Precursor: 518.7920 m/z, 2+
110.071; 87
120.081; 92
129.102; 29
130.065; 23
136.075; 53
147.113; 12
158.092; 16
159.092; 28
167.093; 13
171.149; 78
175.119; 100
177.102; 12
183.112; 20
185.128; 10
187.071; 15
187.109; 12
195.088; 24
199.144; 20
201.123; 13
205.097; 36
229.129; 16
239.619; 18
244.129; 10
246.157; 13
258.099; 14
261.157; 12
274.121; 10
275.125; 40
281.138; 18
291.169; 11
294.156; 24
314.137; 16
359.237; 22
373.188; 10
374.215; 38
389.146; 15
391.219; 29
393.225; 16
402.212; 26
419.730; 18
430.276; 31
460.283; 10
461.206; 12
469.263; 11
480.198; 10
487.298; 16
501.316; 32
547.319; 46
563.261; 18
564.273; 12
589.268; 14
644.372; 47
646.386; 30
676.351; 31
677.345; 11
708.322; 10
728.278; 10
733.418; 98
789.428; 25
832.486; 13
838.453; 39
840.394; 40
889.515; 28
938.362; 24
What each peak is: 175.119 is y1 +R | 246.157 is y2 +A | 359.237 is y3 +I | 460.283 is y4 +T | 547.319 is y5 +S | 646.386 is y6 +V | 733.418 is y7 +S | 832.486 is y8 +V | 889.515 is y9 +G | 205.097 is b2 +FG | 158.092 is y1-NH3 | 229.129 is y2-NH3 | 373.188 is b4-H2O | 177.102 is a2 | 244.129 is int GVS | 120.081 is immonium F
ID: FGVSVSTIAR
Conf.: confident
Modified residues: none
Precursor error: -1.8 ppm
Bonds covered: 9 of 9
Measured neutral mass: 1035.569 Da

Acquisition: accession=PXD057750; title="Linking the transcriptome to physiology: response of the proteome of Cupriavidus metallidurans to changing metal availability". The sample was obtained from Cupriavidus metallidurans CH34. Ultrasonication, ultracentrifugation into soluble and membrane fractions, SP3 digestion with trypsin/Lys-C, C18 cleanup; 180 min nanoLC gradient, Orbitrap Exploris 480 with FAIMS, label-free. Sample conditions: medium: Tris-buffered mineral salt medium with sodium gluconate. Digestion: trypsin. Note that the data were acquired on Orbitrap Exploris 480 with HCD fragmentation.